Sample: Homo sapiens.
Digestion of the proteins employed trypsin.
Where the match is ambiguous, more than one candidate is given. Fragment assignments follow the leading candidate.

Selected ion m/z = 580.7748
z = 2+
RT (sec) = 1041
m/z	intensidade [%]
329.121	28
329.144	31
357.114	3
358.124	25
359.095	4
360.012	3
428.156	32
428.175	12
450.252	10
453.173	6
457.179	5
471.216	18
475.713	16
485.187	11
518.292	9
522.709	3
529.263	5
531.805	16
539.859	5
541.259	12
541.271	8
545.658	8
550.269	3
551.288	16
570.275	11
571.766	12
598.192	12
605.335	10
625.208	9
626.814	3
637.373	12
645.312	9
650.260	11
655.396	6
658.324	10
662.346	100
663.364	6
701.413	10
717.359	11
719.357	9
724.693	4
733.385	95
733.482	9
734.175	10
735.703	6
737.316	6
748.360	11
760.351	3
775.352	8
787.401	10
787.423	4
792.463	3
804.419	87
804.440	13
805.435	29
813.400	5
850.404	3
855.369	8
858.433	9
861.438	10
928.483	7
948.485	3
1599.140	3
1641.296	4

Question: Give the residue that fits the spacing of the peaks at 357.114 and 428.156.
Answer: gap=71.042; residue=alanine (A); residue mass=71.037

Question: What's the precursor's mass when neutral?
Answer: The m/z less the proton mass (1.00728), all multiplied by 2, is 1159.535 Da.

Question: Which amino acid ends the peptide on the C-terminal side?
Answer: Lysine [K].

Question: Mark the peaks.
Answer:
518.29,y5
605.34,y6 +S
662.35,y7 +G
733.39,y8 +A
804.42,y9 +A
357.11,b2 +Y(ph)L
428.16,b3 +A
645.31,y7-NH3
787.40,y9-NH3
450.25,y10-H2O^2+
329.12,a2
571.77,parent-H2O^2+

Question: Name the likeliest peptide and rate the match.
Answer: Y(ph)LAAGSSNAVK (prob. 0.99)

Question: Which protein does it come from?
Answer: Rab-like protein 3 (RABL3, Q5HYI8), residues 185 to 195.

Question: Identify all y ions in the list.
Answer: y5, y6, y7, y8 and y9.